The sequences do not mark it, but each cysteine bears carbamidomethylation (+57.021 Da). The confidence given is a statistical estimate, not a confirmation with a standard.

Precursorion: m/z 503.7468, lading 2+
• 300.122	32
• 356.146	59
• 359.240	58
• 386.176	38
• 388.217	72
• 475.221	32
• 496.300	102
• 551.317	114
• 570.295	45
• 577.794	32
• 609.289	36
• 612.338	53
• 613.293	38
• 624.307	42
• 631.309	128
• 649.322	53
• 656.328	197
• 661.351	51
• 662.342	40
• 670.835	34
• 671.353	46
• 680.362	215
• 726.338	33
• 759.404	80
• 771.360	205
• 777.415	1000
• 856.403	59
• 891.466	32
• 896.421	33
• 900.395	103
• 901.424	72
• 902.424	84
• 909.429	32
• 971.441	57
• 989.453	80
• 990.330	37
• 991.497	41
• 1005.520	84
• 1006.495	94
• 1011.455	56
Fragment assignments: 551.317 y4; 680.362 y5 +E; 777.415 y6 +P; 891.466 y7 +N; 662.342 y5-H2O; 759.404 y6-H2O; 356.146 PEE internal; 631.309 PEEFK internal
Peptide: DNPEEFKK, 99%
Chemical formula: C44H67N11O16
Calculated mass: 1005.4767 Da
Error: +2.3 ppm
Observed mass: 1005.479 Da

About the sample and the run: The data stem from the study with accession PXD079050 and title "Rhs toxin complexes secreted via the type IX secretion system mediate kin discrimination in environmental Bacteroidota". Sample: Chryseobacterium nematophagum. Sample details: material: culture supernatant (secreted proteins); time: overnight culture; extract: TCA precipitation. Cleavage enzyme: trypsin. Source instrument: timsTOF HT.